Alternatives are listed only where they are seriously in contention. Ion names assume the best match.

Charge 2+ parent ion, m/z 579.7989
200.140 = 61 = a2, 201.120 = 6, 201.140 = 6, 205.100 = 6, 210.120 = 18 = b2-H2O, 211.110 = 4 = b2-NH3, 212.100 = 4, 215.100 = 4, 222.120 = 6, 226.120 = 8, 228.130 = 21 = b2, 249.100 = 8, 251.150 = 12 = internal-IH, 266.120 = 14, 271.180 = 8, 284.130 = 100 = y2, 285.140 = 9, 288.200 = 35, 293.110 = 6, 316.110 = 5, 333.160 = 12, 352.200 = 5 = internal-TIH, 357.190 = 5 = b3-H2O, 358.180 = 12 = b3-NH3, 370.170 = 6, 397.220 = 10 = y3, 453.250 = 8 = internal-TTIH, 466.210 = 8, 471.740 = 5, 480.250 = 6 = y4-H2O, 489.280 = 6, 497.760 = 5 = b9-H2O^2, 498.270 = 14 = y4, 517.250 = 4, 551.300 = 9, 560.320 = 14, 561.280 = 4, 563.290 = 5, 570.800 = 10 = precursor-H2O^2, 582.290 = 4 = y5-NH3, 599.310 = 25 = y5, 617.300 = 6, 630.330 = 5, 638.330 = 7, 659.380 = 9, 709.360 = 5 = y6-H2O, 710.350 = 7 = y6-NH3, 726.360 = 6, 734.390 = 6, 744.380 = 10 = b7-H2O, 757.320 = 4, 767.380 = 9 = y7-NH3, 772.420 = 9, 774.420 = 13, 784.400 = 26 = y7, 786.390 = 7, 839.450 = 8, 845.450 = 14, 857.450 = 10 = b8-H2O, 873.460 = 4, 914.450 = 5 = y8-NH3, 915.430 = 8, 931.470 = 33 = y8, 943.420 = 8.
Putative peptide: QVFGQTTIHQ
Conf.: 99%
Close rivals: nothing close
PTMs: none; Calculated monoisotopic mass: 1157.5829 Da; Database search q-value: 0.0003; From protein: Electrogenic aspartate/glutamate antiporter SLC25A13, mitochondrial (Slc25a13, F1LZW6); Position in protein: 114-123; Specificity: one end was not made by the enzyme; Order taken from the database: Q1-V2, G4-Q5, H9-Q10

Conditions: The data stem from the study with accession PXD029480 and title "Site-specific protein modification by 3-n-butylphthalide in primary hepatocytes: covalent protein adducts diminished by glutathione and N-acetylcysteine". The sample was taken from Rattus norvegicus. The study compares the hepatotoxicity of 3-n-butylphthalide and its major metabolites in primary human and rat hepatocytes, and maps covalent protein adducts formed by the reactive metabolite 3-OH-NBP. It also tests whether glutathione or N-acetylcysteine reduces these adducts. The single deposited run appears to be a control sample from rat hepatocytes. Peptides were generated by digestion with trypsin. Data were collected on Q Exactive HF-X.